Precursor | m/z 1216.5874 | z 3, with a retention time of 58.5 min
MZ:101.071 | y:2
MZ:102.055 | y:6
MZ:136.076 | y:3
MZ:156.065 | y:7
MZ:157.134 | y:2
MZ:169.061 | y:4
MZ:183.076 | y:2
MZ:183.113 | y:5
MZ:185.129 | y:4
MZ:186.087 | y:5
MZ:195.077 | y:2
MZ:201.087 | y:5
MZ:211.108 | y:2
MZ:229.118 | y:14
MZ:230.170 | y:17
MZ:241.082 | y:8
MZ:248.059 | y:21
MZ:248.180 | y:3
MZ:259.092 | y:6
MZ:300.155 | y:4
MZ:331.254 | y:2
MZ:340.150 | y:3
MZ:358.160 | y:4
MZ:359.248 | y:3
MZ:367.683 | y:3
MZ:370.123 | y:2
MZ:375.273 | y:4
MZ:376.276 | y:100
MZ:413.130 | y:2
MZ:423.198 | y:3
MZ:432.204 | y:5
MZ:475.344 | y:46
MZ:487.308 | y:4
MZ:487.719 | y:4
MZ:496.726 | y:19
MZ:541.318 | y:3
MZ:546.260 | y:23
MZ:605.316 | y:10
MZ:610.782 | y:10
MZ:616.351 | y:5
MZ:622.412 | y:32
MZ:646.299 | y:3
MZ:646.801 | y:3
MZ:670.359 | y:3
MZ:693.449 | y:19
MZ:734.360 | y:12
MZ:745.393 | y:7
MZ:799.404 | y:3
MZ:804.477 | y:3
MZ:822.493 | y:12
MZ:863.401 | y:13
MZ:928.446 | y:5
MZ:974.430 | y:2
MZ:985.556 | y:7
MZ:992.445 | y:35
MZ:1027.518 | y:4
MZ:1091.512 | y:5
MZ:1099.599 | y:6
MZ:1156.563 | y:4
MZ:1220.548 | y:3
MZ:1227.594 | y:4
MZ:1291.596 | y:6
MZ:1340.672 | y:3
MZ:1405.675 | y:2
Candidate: [TMT6plex]-M[Oxidation]K[Succinyl]EEEVEALLAGQEDSNGC[Carbamidomethyl]INYEAFVK[TMT6plex]
Assignment confidence: 90%
Modifications: a TMT 6/10/11-plex tag on the N-terminus, oxidation on M1, succinylation on K2, carbamidomethylation on C19 and a TMT 6/10/11-plex tag on K27 | Formula: C151[13C]8H249N35[15N]2O56S2 | Theoretical neutral mass: 3646.7424 Da | Precursor error: -0.6 ppm | Explained intensity: 88% | Cleavages seen: 14 of 26 | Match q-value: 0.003 | Organism: Mus musculus | Precursor neutral mass: 3646.740 Da | Order not shown by the fragments: M1-K2, L9-I20
Explained peaks:
MZ:101.071 | y:2 | ion:imm. Q
MZ:102.055 | y:6 | ion:imm. E
MZ:136.076 | y:3 | ion:imm. Y
MZ:156.065 | y:7 | ion:none
MZ:157.134 | y:2 | ion:int AL-CO
MZ:169.061 | y:4 | ion:none
MZ:183.076 | y:2 | ion:int EA-H2O
MZ:183.113 | y:5 | ion:none
MZ:185.129 | y:4 | ion:int AL
MZ:186.087 | y:5 | ion:int GQ
MZ:195.077 | y:2 | ion:none
MZ:201.087 | y:5 | ion:int EA
MZ:211.108 | y:2 | ion:int EV-H2O
MZ:229.118 | y:14 | ion:int EV
MZ:230.170 | y:17 | ion:cleaved tag
MZ:241.082 | y:8 | ion:int EE-H2O
MZ:248.059 | y:21 | ion:none
MZ:248.180 | y:3 | ion:none
MZ:259.092 | y:6 | ion:int EE
MZ:300.155 | y:4 | ion:int VEA
MZ:331.254 | y:2 | ion:none
MZ:340.150 | y:3 | ion:int K[Succinyl]E-H2O
MZ:358.160 | y:4 | ion:int K[Succinyl]E
MZ:359.248 | y:3 | ion:y1-NH3+
MZ:367.683 | y:3 | ion:b3++
MZ:370.123 | y:2 | ion:none
MZ:375.273 | y:4 | ion:none
MZ:376.276 | y:100 | ion:y1+
MZ:413.130 | y:2 | ion:none
MZ:423.198 | y:3 | ion:b4-H2O++
MZ:432.204 | y:5 | ion:b4++
MZ:475.344 | y:46 | ion:y2+
MZ:487.308 | y:4 | ion:none
MZ:487.719 | y:4 | ion:b5-H2O++
MZ:496.726 | y:19 | ion:b5++
MZ:541.318 | y:3 | ion:b2-CH4SO+
MZ:546.260 | y:23 | ion:b6++
MZ:605.316 | y:10 | ion:b2+
MZ:610.782 | y:10 | ion:b7++
MZ:616.351 | y:5 | ion:none
MZ:622.412 | y:32 | ion:y3+
MZ:646.299 | y:3 | ion:b8++
MZ:646.801 | y:3 | ion:b8++ 13C
MZ:670.359 | y:3 | ion:b3-CH4SO+
MZ:693.449 | y:19 | ion:y4+
MZ:734.360 | y:12 | ion:b3+
MZ:745.393 | y:7 | ion:none
MZ:799.404 | y:3 | ion:b4-CH4SO+
MZ:804.477 | y:3 | ion:y5-H2O+
MZ:822.493 | y:12 | ion:y5+
MZ:863.401 | y:13 | ion:b4+
MZ:928.446 | y:5 | ion:b5-CH4SO+
MZ:974.430 | y:2 | ion:b5-H2O+
MZ:985.556 | y:7 | ion:y6+
MZ:992.445 | y:35 | ion:b5+
MZ:1027.518 | y:4 | ion:b6-CH4SO+
MZ:1091.512 | y:5 | ion:b6+
MZ:1099.599 | y:6 | ion:y7+
MZ:1156.563 | y:4 | ion:b7-CH4SO+
MZ:1220.548 | y:3 | ion:b7+
MZ:1227.594 | y:4 | ion:b8-CH4SO+
MZ:1291.596 | y:6 | ion:b8+
MZ:1340.672 | y:3 | ion:b9-CH4SO+
MZ:1405.675 | y:2 | ion:none

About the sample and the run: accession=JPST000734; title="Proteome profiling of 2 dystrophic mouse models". The sample analysed here came from Mus musculus. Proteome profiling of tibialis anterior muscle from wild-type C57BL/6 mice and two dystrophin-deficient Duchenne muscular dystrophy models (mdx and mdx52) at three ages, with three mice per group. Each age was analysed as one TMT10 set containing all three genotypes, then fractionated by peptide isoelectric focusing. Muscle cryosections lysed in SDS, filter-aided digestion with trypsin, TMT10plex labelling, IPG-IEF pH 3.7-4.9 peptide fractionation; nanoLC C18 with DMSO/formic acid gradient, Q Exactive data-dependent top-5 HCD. Sample conditions: strain: C57BL/6 background; material: tibialis anterior muscle; health: mixed: healthy and Duchenne muscular dystrophy models; multiplexed genotypes: wild type, mdx, mdx52 (3 mice each); fraction: IEF fraction 02. Protease for the digest: trypsin. Recorded with HCD fragmentation (instrument: Q Exactive).